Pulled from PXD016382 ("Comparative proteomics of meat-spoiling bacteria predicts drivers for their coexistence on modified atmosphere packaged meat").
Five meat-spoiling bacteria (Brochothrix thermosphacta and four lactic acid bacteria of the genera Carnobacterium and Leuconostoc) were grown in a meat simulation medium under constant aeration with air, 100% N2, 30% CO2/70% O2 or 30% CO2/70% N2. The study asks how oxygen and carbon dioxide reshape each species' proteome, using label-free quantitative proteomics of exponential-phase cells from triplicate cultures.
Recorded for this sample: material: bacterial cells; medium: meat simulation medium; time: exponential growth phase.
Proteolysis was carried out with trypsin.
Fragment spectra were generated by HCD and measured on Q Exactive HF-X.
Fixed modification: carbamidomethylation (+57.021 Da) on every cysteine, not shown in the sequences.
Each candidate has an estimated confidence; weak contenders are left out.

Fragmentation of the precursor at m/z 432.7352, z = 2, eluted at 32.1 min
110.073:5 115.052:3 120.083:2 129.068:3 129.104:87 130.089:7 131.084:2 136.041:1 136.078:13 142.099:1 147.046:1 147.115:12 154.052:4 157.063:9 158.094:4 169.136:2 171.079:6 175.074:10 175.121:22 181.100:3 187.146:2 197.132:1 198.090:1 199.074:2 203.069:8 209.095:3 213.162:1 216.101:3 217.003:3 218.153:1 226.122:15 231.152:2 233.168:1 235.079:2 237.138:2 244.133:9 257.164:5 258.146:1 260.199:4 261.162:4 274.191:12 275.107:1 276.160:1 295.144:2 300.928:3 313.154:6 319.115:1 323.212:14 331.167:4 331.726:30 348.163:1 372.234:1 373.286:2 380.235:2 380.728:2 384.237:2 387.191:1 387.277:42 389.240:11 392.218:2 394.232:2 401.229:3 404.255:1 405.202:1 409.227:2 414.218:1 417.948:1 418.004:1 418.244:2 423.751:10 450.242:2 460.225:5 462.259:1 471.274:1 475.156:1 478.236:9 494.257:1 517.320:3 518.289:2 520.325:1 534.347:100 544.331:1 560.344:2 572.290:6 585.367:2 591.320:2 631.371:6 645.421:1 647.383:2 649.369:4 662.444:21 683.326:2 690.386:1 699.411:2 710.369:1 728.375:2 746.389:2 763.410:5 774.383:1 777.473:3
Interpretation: TNEM(+15.99)LLK [0.90]
Molecular formula: C36H65N9O13S
Calculated monoisotopic mass: 863.4423 Da
Intensity explained: 22%
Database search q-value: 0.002
Protein: Toxic anion resistance protein (RAK27_13155, A0AAW9JS43)
Position in protein: 289-295
Order not fixed by the main ion series: none
Annotation: {"129.104": "y(1)-H2O", "130.089": "y(1)-NH3", "147.115": "y(1)", "198.090": "b(2)-H2O", "199.074": "b(2)-NH3", "216.101": "b(2)", "260.199": "y(2)", "373.286": "y(3)", "475.156": "b(4)-NH3", "520.325": "y(4)", "585.367": "y(5)-CH4SO", "649.369": "y(5)", "699.411": "y(6)-CH4SO", "746.389": "y(6)-NH3", "763.410": "y(6)"}